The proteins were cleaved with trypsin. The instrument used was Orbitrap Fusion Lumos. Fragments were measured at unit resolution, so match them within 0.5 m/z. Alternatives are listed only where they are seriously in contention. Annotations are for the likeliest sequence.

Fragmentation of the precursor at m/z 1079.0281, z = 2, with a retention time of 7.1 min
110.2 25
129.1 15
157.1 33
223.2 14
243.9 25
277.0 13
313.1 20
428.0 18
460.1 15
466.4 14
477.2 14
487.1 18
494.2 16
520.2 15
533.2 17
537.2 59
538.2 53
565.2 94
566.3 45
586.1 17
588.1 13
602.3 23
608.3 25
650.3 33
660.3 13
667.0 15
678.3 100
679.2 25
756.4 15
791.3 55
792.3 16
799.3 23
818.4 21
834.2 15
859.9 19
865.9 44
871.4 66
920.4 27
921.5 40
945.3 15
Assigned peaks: b6 = 678.3, b5 = 565.2, a5 = 537.2, b7 = 791.3, b5 isotope = 566.3, y14++ = 865.9, a2 = 157.1, a6 = 650.3, b8 = 920.4, b6 isotope = 679.2, b3 = 313.1, b4 = 428.0, y4-H2O = 533.2, b7 isotope = 792.3, y1-H2O = 129.1, b6-H2O = 660.3
Likeliest peptide: AIQDHLLEVEQSKDQM(ox)EK
Certainty: good, 90%
Modified residues: oxidation on M16; Formula: C90H149N25O34S; Explained intensity: 54%; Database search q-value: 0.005; Observed mass: 2156.042 Da; Residues whose order the peaks leave open: A1-Q3, V9-K18